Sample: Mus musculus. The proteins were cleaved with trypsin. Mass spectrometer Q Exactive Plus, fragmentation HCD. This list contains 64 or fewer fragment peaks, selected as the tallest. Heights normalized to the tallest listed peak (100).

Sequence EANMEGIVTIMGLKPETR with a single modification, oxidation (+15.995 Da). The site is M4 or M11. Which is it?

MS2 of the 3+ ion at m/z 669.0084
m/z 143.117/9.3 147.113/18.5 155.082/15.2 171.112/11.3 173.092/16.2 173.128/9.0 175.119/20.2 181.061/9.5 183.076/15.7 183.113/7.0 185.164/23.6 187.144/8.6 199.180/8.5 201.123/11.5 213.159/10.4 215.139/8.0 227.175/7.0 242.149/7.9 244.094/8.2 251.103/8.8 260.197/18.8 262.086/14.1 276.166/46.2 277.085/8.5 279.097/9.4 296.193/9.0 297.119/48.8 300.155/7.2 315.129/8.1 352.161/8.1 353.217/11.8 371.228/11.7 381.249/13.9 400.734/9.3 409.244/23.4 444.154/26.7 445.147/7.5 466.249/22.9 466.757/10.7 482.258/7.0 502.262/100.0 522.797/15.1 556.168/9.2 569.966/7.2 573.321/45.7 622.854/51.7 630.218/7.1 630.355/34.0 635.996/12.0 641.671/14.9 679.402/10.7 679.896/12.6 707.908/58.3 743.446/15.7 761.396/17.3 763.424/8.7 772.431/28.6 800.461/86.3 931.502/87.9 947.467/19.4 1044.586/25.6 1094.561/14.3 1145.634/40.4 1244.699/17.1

M4 bears the modification, and the peptide is EANM[+15.9949]EGIVTIMGLKPETR. Evidence: y11++ at 622.854, y13++ at 707.908 and y8+ at 931.502. Fits M4. Does not fit M11.

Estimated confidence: confident, 99%
Assignments:
m/z 502.262: y4+
m/z 931.502: y8+
m/z 800.461: y7+
m/z 707.908: y13++
m/z 622.854: y11++
m/z 297.119: b3-H2O+
m/z 276.166: y2+
m/z 573.321: y10++
m/z 1145.634: y10+
m/z 630.355: y5+
m/z 772.431: y14++
m/z 444.154: b4-H2O+
m/z 1044.586: y9+
m/z 185.164: internal IV-CO
m/z 175.119: y1+
m/z 1244.699: y11+
m/z 173.092: a2+
m/z 743.446: y6+
m/z 183.076: b2-H2O+
m/z 522.797: y9++
m/z 262.086: internal NM[+15.9949]
m/z 371.228: internal GIVT
m/z 201.123: internal VT
m/z 171.112: internal GI
m/z 679.402: y12++
m/z 213.159: internal IV
m/z 143.117: internal GI-CO
m/z 400.734: y7++
m/z 173.128: internal VT-CO
m/z 763.424: y14-H2O++
m/z 187.144: internal TI-CO
m/z 277.085: internal M[+15.9949]E
m/z 315.129: b3+
m/z 215.139: internal TI
m/z 300.155: internal EGI
m/z 630.218: b6-H2O+
m/z 183.113: internal VT-H2O